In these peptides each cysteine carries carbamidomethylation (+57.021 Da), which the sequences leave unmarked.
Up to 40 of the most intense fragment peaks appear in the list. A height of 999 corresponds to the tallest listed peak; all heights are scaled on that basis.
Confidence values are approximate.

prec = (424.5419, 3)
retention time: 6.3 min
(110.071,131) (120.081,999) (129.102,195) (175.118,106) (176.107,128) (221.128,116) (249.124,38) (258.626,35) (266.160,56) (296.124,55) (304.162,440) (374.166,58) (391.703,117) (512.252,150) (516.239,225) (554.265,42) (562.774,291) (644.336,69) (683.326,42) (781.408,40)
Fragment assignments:
- Imm-F, 120.081
- y2, 304.162
- y9(2+), 562.774
- y4, 516.239
- y8(2+), 512.252
- Imm-H, 110.071
- a2, 221.128
- y1, 175.118
- y5, 644.336
- internal HK, 266.160
- y9-17(2+), 554.265
- y6, 781.408
- b2, 249.124
- y4(2+), 258.626
Candidate: FTNQHKPDER
Confidence: 99%
Modifications: none; Precursor error: -1.2 ppm; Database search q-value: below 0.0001; Protein match: EF-hand domain-containing protein (100113589, A0A7M7IVH3); Residues: 59-68; Precursor neutral mass: 1270.604 Da

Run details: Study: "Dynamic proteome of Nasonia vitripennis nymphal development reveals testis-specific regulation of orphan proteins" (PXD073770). Organism: Nasonia vitripennis. The protease used was trypsin. Instrument used: Q Exactive HF.